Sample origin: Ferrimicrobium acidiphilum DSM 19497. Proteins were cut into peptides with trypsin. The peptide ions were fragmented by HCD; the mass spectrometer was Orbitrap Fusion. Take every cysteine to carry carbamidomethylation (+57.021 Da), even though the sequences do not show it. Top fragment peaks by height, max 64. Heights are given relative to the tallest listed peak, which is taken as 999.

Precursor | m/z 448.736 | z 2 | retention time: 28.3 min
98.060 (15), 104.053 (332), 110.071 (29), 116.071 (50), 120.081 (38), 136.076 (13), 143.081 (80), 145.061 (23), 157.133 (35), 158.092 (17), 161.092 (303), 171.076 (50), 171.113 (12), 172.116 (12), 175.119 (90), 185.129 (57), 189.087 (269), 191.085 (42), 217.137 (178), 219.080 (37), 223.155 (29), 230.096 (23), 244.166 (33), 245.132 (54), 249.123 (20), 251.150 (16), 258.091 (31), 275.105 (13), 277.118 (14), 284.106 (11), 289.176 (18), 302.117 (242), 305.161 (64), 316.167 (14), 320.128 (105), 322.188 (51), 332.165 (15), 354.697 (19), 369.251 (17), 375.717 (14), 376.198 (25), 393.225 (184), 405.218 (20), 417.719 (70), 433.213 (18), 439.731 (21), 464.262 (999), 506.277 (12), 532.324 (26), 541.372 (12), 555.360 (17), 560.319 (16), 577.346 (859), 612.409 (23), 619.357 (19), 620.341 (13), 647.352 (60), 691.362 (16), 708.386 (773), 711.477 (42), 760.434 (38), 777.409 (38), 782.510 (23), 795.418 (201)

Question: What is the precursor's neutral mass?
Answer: 895.457 Da, obtained as 2 × (m/z − 1.00728).

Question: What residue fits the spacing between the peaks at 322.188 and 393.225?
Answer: Observed difference: 71.037. Matching residue: alanine (A). Residue mass: 71.037.

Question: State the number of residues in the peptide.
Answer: Number of residues: 8.

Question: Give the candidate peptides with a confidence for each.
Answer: TSMIAAFR
Confidence in the match: confident, 99%
Competing matches: n/a

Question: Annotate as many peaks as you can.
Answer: Imm-M = 104.053; Imm-F = 120.081; int AA = 143.081; y1-NH3 = 158.092; a2 = 161.092; b2-H2O = 171.076; y1 = 175.119; b2 = 189.087; int SM-CO = 191.085; int MI-CO = 217.137; int SM = 219.080; int MI = 245.132; y5++ = 289.176; b3-H2O = 302.117; y2-NH3 = 305.161; int MIA = 316.167; b3 = 320.128; y2 = 322.188; int SMI = 332.165; y6++ = 354.697; y3-NH3 = 376.198; y3 = 393.225; a4 = 405.218; b4 = 433.213; precursor-H2O++ = 439.731; y4 = 464.262; y5-NH3 = 560.319; y5 = 577.346; y6-NH3 = 691.362; y6 = 708.386; y7-H2O = 777.409; y7 = 795.418
Likely co-fragmented peptide: IAVAVVVPK/2 at m/z 448.30, with b2 = 185.129; y2 = 244.166; y5 = 541.372; y6 = 612.409; y7 = 711.477; y8 = 782.510